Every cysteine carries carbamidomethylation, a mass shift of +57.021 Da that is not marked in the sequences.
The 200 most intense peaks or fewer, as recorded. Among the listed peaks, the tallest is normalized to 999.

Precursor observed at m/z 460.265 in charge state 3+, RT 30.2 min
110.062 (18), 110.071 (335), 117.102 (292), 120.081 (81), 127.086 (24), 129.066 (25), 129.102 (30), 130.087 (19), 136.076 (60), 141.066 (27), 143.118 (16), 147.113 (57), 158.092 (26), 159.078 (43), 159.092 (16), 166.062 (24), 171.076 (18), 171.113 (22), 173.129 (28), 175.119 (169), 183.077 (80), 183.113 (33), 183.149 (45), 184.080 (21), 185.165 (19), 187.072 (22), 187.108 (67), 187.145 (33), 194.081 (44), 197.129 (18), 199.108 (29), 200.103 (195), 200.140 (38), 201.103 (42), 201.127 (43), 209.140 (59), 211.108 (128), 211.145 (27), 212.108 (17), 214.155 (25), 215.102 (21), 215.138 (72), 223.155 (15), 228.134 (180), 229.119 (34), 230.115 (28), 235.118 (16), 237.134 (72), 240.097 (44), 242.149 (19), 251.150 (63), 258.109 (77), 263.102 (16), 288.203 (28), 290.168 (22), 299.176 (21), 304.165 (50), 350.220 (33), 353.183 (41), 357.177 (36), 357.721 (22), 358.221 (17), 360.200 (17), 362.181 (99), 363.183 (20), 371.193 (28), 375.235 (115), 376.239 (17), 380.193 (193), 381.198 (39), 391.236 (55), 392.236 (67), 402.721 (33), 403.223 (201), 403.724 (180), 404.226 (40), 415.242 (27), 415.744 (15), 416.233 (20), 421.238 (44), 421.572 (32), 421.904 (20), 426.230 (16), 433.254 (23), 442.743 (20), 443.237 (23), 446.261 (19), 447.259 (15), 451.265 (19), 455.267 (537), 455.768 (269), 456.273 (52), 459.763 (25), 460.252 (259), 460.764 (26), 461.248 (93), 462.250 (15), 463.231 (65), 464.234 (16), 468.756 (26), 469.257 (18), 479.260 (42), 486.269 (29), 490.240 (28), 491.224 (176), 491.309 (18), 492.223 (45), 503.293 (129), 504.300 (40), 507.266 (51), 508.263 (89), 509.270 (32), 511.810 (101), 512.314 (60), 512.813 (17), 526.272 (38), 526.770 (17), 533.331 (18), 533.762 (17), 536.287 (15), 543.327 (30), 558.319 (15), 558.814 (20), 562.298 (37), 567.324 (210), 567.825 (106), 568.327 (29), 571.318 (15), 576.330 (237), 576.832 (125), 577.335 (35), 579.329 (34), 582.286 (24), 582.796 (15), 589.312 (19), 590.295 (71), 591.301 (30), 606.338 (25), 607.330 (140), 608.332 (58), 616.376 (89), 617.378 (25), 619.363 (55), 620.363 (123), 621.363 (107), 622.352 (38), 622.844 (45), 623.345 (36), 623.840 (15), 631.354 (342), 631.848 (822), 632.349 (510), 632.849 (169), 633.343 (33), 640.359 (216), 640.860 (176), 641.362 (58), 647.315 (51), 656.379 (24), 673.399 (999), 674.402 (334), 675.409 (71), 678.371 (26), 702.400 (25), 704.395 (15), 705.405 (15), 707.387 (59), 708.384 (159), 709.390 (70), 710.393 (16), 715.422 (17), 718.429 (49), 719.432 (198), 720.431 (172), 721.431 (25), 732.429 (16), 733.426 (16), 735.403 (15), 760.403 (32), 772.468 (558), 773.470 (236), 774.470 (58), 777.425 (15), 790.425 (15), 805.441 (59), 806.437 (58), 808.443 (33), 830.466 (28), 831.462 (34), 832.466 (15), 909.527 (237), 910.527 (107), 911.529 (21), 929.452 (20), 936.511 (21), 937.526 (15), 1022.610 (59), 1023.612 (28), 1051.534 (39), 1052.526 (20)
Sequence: VQEIHVGLQSLR
Assignment confidence: 99%
Other possibilities: n/a
Calculated monoisotopic mass: 1377.7728 Da | Share of listed intensity explained: 61% | Neutral mass: 1377.773 Da
Annotated peaks: 110.071 is imm H, 143.118 is GL-28 internal, 158.092 is y1-17, 171.113 is GL internal, 175.119 is y1, 200.140 is a2, 209.140 is HV-28 internal, 211.108 is b2-17, 214.155 is LQ-28 internal, 223.155 is IH-28 internal, 228.134 is b2, 230.115 is QE-28 internal, 237.134 is HV internal, 240.097 is QE-18 internal, 242.149 is LQ internal, 251.150 is IH internal, 258.109 is QE internal, 288.203 is y2, 304.165 is b5^2+, 350.220 is IHV internal, 353.183 is QEI-18 internal, 357.177 is b3, 362.181 is EIH-18 internal, 363.183 is EIH-18 internal 13C, 371.193 is QEI internal, 375.235 is y3, 376.239 is y3 13C, 380.193 is EIH internal, 381.198 is EIH internal 13C, 446.261 is y8-18^2+, 455.267 is y8^2+, 455.768 is y8^2+ 13C, 456.273 is y8^2+ 13C2, 479.260 is EIHV internal, 486.269 is y4-17, 503.293 is y4, 504.300 is y4 13C, 511.810 is y9^2+, 512.314 is y9^2+ 13C, 512.813 is y9^2+ 13C2, 567.324 is y10-18^2+, 567.825 is y10-18^2+ 13C, 568.327 is y10-18^2+ 13C2, 576.330 is y10^2+, 576.832 is y10^2+ 13C, 577.335 is y10^2+ 13C2, 589.312 is b5-18, 590.295 is b5-17, 591.301 is b5-17 13C, 616.376 is y5, 617.378 is y5 13C, 631.354 is y11-18^2+, 631.848 is y11-17^2+, 632.349 is y11-17^2+ 13C, 632.849 is y11-17^2+ 13C2, 640.359 is y11^2+, 640.860 is y11^2+ 13C, 641.362 is y11^2+ 13C2, 656.379 is y6-17, 673.399 is y6, 674.402 is y6 13C, 675.409 is y6 13C2, 772.468 is y7, 773.470 is y7 13C, 774.470 is y7 13C2, 909.527 is y8, 910.527 is y8 13C, 911.529 is y8 13C2, 1022.610 is y9, 1023.612 is y9 13C
Probably co-isolated: LPTVFNAR/2 at m/z 459.26, with 211.145 is b2, 360.200 is y3, 507.266 is y4, 606.338 is y5, 707.387 is y6

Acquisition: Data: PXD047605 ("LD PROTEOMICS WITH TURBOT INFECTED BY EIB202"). The analysed material came from Scophthalmus maximus. The sample: material: liver lipid droplets; time: 48 hours post-injection; treatment: PBS injection (control). Proteins were proteolysed with trypsin. Fragment spectra were generated by HCD and measured on Q Exactive HF.